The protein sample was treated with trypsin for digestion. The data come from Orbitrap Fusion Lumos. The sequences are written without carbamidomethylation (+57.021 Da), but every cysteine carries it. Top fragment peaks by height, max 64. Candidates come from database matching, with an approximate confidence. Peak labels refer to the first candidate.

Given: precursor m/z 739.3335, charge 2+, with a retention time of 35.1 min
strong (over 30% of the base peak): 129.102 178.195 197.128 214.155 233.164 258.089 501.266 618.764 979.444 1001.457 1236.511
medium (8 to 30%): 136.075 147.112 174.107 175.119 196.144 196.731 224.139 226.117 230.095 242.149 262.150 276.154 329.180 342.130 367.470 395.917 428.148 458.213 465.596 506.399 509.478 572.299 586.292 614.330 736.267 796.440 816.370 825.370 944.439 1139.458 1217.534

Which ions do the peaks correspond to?
y4+ at 501.27 | y10+ at 1236.51 | a2+ at 214.16 | y10++ at 618.76 | int(PC) at 258.09 | y8+ at 979.44 | y1-H2O+ at 129.10 | b2+ at 242.15 | int(PC-CO) at 230.10 | y5+ at 572.30 | b2-H2O+ at 224.14 | y1+ at 147.11 | y9+ at 1139.46 | y7+ at 816.37 | y2+ at 276.15 | int(PQ) at 226.12 | imm(Y) at 136.08

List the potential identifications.
1. QLPCYDEAPQEK - 0.99

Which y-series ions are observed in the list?
y1, y2, y4, y5, y7, y8, y9 and y10.